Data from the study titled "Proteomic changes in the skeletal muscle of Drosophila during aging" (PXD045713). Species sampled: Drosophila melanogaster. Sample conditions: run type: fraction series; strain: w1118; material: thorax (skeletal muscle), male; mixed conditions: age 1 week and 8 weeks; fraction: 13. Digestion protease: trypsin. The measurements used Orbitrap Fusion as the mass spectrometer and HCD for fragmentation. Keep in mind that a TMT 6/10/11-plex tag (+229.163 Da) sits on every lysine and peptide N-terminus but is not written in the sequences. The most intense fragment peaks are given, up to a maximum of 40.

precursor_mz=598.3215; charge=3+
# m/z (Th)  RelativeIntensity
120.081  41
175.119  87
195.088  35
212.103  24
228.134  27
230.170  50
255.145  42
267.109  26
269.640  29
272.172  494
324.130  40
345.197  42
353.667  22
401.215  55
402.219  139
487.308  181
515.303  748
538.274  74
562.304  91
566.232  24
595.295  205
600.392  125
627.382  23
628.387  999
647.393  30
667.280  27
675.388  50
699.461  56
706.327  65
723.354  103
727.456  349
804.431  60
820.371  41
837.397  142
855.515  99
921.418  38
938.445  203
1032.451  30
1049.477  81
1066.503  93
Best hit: DGLLVQTNQGHEPR
ID confidence: 99%
Cleavages seen: 13 of 13
Organism: Drosophila melanogaster
Observed mass: 1791.943 Da
Order not fixed by the main ion series: none
Peak annotations: y1 (175.119), internal-GH (195.088), internal-VQ (228.134), intact tag (230.170), y2-17 (255.145), internal-HE (267.109), y4^2 (269.640), y2 (272.172), internal-GHE (324.130), b1 (345.197), y6-17^2 (353.667), y3 (401.215), b2 (402.219), a3 (487.308), b3 (515.303), y4 (538.274), y5 (595.295), a4 (600.392), b4 (628.387), a5 (699.461), y6-17 (706.327), y6 (723.354), b5 (727.456), y7-17 (820.371), y7 (837.397), b6 (855.515), y8-17 (921.418), y8 (938.445), y9-17 (1049.477), y9 (1066.503)